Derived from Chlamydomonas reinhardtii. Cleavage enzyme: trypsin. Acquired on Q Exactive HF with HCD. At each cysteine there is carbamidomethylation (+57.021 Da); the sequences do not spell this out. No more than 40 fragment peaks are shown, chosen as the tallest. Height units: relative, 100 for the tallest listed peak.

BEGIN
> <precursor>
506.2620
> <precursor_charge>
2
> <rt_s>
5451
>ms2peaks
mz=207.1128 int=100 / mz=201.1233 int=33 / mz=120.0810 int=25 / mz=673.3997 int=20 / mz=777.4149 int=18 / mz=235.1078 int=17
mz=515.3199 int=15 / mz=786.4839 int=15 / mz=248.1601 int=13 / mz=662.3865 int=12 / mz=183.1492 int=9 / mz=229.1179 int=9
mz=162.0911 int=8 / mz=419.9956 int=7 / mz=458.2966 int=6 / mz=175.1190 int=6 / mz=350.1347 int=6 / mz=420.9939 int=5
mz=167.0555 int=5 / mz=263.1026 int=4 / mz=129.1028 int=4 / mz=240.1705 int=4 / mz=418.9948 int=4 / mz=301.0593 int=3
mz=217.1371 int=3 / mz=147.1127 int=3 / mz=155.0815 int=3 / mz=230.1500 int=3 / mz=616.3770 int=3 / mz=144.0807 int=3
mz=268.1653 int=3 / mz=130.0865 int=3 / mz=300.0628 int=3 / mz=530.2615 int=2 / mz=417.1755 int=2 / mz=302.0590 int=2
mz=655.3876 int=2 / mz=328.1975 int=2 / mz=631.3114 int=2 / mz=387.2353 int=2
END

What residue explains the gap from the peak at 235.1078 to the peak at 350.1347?
They sit 115.0269 apart, and that matches aspartate (D) (residue mass 115.0269).

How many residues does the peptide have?
9 residues.

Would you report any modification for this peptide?
No, none to report.

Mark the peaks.
F immonium	120.0810
y1-H2O	129.1028
y1-NH3	130.0865
y1	147.1127
GP internal	155.0815
a2	207.1128
y2-H2O	230.1500
b2	235.1078
y2	248.1601
FD internal	263.1026
GPI internal	268.1653
b3	350.1347
DFGP internal	417.1755
y4	458.2966
y5	515.3199
y6	662.3865
y7	777.4149

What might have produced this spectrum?
SFDFGPITK
ID confidence: 0.99
Could also be: -

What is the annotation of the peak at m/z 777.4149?
You are looking at y7 at m/z 777.4149, which corresponds to the last 7 residues (DFGPITK), charge 1+.

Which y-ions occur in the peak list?
y1, y2, y4, y5, y6 and y7.

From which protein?
Leucine-rich repeat-containing protein 51 (CHLRE_03g174250v5, A8IE76), residues 238 to 246.